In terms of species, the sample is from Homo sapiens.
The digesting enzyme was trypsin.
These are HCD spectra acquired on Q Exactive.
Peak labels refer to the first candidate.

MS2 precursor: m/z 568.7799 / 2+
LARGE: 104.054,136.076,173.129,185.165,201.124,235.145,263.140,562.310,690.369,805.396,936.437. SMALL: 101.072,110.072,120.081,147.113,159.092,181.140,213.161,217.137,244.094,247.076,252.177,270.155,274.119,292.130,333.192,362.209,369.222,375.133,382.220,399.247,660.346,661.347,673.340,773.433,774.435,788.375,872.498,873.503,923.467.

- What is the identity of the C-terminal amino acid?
  Arginine [R].

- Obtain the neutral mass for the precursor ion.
  It comes to 1135.545 Da, via (m/z − 1.00728) × 2.

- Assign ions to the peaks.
  101.07: imm(Q)
104.05: imm(M)
120.08: imm(F)
136.08: imm(Y)
173.13: a_2
181.14: y_1
201.12: b_2
244.09: int(DQ)
247.08: int(MD)
252.18: y_2
292.13: int(QY)
375.13: int(MDQ)
382.22: y_3-NH3
399.25: y_3
562.31: y_4
673.34: y_5-NH3
690.37: y_5
788.38: y_6-NH3
805.40: y_6
936.44: y_7

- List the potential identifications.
  SLMDQYFAR[+6.0201] (confidence 99%)